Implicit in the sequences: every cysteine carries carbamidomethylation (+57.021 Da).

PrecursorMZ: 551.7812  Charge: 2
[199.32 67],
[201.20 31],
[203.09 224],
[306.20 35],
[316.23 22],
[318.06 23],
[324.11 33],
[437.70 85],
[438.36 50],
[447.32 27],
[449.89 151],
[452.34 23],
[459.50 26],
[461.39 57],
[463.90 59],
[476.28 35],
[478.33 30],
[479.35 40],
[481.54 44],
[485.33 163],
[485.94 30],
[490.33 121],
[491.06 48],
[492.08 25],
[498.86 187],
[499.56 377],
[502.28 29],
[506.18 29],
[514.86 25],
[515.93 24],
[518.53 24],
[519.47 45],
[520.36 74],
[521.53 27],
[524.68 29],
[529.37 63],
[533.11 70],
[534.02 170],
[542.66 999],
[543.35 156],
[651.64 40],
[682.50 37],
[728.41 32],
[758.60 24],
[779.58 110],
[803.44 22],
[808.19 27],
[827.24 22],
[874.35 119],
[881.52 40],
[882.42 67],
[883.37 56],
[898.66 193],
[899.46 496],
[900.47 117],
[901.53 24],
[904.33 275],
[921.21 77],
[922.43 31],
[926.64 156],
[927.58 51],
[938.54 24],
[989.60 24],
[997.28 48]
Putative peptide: VVTDHVGAFAS
Est. probability: 99%
Chemical formula: C49H75N13O16
Theoretical neutral mass: 1101.5455 Da
Cleavages seen: 6 of 10
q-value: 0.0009
Protein's organism: Serendipita vermifera
Peaks accounted for: 452.34 y5+, 803.44 y8+, 904.33 y9+, 199.32 b2+, 651.64 b6+, 779.58 b8+, 926.64 b9+, 499.56 b10++, 306.20 y3-H2O+, 898.66 a9+, 542.66 parent-H2O++, 927.58 b9+ M+1

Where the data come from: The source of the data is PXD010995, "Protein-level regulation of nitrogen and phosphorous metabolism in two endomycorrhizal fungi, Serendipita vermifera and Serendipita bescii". Species of origin: Serendipita vermifera MAFF 305830. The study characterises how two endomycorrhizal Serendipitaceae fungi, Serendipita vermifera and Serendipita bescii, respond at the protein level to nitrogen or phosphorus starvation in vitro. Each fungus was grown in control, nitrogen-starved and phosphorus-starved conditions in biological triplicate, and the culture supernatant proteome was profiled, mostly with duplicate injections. Conditions of this sample: method: 2D LC-MS/MS, LTQ Orbitrap. For digestion, trypsin was used. Fragment tolerance: 0.5 m/z.